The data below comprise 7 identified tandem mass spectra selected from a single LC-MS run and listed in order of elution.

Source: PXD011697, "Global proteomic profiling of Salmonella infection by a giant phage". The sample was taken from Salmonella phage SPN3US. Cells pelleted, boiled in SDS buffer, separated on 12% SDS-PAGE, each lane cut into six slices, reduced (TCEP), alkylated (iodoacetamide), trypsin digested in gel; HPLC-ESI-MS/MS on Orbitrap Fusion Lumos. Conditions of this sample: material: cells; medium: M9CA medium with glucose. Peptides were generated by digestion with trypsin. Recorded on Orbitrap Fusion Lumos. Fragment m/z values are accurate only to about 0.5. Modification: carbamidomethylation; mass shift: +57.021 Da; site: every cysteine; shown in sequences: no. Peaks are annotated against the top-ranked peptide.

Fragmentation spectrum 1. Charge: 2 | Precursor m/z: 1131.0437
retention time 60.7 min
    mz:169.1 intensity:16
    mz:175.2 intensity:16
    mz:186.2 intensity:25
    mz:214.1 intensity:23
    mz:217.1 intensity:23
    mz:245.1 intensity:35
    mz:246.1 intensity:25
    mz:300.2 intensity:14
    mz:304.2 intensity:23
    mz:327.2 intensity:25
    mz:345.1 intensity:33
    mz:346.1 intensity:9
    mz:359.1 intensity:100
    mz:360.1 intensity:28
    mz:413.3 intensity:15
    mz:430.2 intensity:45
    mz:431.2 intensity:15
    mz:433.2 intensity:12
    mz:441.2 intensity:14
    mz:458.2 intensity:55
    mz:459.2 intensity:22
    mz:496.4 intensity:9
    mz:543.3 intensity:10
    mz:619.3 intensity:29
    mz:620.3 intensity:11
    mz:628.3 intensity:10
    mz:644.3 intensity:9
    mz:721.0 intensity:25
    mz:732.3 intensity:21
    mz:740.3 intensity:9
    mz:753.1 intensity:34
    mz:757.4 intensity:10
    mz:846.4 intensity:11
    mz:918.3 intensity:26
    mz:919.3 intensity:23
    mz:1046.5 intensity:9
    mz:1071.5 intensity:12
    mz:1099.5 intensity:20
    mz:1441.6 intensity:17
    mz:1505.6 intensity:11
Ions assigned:
  175.2 y1 +R
  304.2 y2 +E
  433.2 y3 +E
  619.3 y5 +GE
  732.3 y6 +I
  918.3 y8 +GE
  1046.5 y9 +K
  753.1 y13²⁺
  846.4 y15²⁺ +GE
  245.1 b2 +IM
  359.1 b3 +N
  458.2 b4 +V
  628.3 b6 +LG
  757.4 b7 +E
  441.2 b4-NH3
  740.3 b7-NH3
  217.1 a2
  430.2 a4
  543.3 a5
  360.1 b3 isotope
  459.2 b4 isotope
  620.3 y5 isotope
Assignment: IMNVLGEPVDM[+15.9949]KGEIGEEER
Certainty: 99%
Formula: C94H157N25O35S2
Precursor error: +0.6 ppm

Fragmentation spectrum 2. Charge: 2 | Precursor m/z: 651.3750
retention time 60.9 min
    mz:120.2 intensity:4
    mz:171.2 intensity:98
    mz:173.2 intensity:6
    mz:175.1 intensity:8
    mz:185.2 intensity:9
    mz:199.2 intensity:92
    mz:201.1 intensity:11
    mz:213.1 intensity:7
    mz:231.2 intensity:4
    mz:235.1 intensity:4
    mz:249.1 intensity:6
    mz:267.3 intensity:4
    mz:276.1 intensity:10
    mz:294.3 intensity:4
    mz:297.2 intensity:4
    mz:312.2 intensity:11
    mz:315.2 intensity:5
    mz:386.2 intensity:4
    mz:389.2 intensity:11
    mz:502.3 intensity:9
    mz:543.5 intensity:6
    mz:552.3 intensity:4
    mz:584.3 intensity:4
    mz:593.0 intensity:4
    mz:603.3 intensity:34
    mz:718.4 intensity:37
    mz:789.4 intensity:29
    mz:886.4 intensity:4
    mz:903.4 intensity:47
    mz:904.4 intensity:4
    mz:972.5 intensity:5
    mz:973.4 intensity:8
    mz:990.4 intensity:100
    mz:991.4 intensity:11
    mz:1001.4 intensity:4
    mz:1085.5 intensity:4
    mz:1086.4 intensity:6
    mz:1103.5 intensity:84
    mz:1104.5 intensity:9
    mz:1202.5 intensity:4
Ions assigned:
  175.1 y1 +R
  276.1 y2 +T
  389.2 y3 +L
  502.3 y4 +L
  603.3 y5 +T
  718.4 y6 +D
  789.4 y7 +A
  903.4 y8 +N
  990.4 y9 +S
  1103.5 y10 +L
  552.3 y10²⁺
  1202.5 y11 +V
  199.2 b2 +VV
  312.2 b3 +L
  584.3 b6 +SNA
  386.2 y7-H2O²⁺
  886.4 y8-NH3
  972.5 y9-H2O
  973.4 y9-NH3
  1085.5 y10-H2O
  543.5 y10-H2O²⁺
  294.3 b3-H2O
  171.2 a2
  904.4 y8 isotope
  991.4 y9 isotope
  1104.5 y10 isotope
Assignment: VVLSNADTLLTR
Certainty: 99%
Formula: C56H100N16O19
Precursor error: +0.3 ppm
Protein match: site-specific DNA-methyltransferase (adenine-specific) (SPN3US_0105, G5DEJ8)

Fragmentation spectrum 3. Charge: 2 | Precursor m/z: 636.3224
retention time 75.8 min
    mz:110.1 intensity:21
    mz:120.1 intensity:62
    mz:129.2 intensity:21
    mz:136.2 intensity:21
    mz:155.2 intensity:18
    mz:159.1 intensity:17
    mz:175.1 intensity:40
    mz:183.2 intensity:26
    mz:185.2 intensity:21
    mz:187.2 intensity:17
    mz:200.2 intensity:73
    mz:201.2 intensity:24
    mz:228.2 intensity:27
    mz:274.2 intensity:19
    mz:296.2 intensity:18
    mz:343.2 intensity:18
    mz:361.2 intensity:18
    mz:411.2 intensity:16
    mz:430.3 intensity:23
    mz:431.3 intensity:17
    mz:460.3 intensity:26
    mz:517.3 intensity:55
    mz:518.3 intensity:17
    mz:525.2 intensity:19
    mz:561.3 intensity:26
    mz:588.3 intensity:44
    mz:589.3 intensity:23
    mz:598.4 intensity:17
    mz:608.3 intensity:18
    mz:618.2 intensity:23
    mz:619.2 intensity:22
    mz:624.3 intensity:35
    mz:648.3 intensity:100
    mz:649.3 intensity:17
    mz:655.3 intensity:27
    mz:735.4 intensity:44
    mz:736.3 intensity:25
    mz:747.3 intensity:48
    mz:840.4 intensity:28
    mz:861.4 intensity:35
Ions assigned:
  175.1 y1 +R
  274.2 y2 +V
  460.3 y3 +W
  561.3 y4 +T
  648.3 y5 +S
  747.3 y6 +V
  861.4 y7 +N
  183.2 b2 +[-17.0265]-QA
  296.2 b3 +L
  411.2 b4 +D
  525.2 b5 +N
  624.3 b6 +V
  155.2 a2
  159.1 imm. W
  649.3 y5 isotope
Assignment: [-17.0265]-QALDNVSTWVR
Certainty: 99%
Formula: C56H86N16O18
Precursor error: -0.3 ppm

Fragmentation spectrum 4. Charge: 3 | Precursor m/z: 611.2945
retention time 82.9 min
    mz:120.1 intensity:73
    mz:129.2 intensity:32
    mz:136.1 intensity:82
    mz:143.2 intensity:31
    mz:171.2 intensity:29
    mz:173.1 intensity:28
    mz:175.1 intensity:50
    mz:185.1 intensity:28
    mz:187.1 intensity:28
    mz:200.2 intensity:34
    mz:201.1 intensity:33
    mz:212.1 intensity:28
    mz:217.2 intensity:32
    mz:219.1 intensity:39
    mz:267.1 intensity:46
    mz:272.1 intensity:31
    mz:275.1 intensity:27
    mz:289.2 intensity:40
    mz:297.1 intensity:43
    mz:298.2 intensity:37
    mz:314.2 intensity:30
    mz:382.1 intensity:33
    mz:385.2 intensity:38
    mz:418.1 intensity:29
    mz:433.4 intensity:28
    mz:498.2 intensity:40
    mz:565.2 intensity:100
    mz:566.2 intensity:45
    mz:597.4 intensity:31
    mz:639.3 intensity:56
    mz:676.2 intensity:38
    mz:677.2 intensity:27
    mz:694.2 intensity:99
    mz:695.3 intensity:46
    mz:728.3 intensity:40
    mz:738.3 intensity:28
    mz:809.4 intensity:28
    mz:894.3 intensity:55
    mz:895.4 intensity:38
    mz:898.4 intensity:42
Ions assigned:
  175.1 y1 +R
  289.2 y2 +N
  418.1 y3 +E
  565.2 y4 +F
  894.3 y7 +SLE
  267.1 a2
  676.2 b6-H2O or y5-H2O
  694.2 y5 or b6
  120.1 imm. F
  136.1 imm. Y
  566.2 y4 isotope
  895.4 y7 isotope
Assignment: YMAQISPFSLEFENR
Certainty: 90%
Formula: C83H122N20O25S
Precursor error: +0.3 ppm
Protein match: Uncharacterized protein (SPN3US_0135, G5DEM8)

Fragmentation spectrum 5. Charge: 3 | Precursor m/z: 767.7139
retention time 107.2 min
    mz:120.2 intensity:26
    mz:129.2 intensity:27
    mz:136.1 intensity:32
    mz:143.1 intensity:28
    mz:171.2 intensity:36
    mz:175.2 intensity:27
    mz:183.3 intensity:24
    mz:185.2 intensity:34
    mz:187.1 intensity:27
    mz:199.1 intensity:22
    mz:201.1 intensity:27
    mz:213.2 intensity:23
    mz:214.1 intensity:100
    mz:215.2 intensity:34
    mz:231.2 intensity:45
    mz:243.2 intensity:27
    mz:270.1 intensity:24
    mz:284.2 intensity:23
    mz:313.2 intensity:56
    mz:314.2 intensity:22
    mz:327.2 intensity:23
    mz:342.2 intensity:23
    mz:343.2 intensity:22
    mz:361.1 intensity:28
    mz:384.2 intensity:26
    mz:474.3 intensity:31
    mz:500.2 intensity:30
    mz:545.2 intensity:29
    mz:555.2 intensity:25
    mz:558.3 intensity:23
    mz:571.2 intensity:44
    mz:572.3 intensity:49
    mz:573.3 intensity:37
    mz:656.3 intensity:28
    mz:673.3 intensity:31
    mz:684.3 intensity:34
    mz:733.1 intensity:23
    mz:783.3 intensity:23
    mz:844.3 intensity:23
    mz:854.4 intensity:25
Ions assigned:
  231.2 y2 +VL
  214.1 b2 +VN
  313.2 b3 +V
  384.2 b4 +A
  572.3 b6 +GM
  673.3 b7 +T
  213.2 y2-H2O
  284.2 y3-H2O
  555.2 b6-NH3
  656.3 b7-NH3
Assignment: VNVAGMTPDNM[+15.9949]APLCEAIVAVL
Certainty: 90%
Formula: C98H165N25O32S3
Precursor error: -0.7 ppm

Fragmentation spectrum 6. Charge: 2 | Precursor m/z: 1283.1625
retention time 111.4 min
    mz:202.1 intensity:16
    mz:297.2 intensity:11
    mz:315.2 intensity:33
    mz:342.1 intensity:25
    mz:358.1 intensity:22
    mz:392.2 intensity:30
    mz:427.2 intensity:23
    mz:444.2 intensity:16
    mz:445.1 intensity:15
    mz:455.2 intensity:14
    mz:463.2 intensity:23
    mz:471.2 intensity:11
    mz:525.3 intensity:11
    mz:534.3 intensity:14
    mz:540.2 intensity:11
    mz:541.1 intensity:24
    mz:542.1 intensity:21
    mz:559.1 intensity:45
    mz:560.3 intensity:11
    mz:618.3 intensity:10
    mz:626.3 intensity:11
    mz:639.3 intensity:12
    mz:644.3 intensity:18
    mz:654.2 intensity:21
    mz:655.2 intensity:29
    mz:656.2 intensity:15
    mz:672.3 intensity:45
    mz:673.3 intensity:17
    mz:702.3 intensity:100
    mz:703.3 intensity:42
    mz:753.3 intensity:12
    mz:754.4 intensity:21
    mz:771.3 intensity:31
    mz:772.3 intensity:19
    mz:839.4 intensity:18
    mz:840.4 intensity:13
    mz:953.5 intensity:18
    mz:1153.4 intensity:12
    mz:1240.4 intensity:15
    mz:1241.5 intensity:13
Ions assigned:
  392.2 y4
  463.2 y5 +A
  534.3 y6 +A
  702.3 y8 +PA
  839.4 y9 +H
  953.5 y10 +N
  1153.4 y12 +SL
  1240.4 y13 +S
  202.1 b2 +NS
  315.2 b3 +L
  444.2 b4 +E
  559.1 b5 +D
  672.3 b6 +L
  771.3 b7 +V
  297.2 b3-H2O
  427.2 b4-NH3
  541.1 b5-H2O
  654.2 b6-H2O
  655.2 b6-NH3
  753.3 b7-H2O
  754.4 b7-NH3
  644.3 a6
  560.3 b5 isotope
  656.2 b6-NH3 isotope
  673.3 b6 isotope
  703.3 y8 isotope
  772.3 b7 isotope
  1241.5 y13 isotope
Assignment: NSLEDLVVNDILSSLNHPAAASTGK
Certainty: 99%
Formula: C109H181N31O40
Precursor error: +0.9 ppm
Protein match: Virion structural protein (SPN3US_0142, G5DEN5)

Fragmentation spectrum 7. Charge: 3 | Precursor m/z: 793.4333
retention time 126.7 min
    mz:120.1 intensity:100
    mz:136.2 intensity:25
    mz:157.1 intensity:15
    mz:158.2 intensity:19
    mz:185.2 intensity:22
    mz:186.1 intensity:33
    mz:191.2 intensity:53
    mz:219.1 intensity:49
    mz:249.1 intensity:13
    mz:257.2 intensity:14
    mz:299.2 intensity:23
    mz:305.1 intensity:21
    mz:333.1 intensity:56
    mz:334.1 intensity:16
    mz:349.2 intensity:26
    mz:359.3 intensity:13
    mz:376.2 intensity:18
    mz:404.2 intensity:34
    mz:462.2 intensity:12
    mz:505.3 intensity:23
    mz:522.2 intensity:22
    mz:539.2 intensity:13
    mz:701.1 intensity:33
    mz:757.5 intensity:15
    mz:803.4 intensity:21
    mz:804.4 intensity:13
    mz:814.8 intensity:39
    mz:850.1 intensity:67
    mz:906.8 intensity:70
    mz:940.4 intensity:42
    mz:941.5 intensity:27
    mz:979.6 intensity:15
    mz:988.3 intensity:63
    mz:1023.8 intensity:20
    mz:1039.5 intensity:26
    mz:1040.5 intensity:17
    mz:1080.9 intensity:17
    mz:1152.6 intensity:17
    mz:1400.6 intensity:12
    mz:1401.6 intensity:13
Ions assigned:
  305.1 y3 +GTK
  505.3 y5 +SL
  803.4 y8 +NAL
  940.4 y9 +H
  1039.5 y10 +V
  1152.6 y11 +L
  1400.6 y13 +TF
  701.1 y13²⁺
  757.5 y14²⁺ +I
  814.8 y15²⁺ +N
  850.1 y16²⁺ +A
  906.8 y17²⁺ +L
  988.3 y18²⁺ +Y
  1023.8 y19²⁺ +A
  1080.9 y20²⁺ +N
  219.1 b2 +FA
  333.1 b3 +N
  404.2 b4 +A
  191.2 a2
  539.2 a5
  376.2 a4 or b7²⁺
  120.1 imm. F
  136.2 imm. Y
  804.4 y8 isotope
  941.5 y9 isotope
  1040.5 y10 isotope
  1401.6 y13 isotope
Assignment: FANAYLANITFLVHNALSLGTK
Certainty: 99%
Formula: C111H172N28O30
Precursor error: -0.6 ppm
Protein match: Uncharacterized protein (SPN3US_0078, G5DEH1)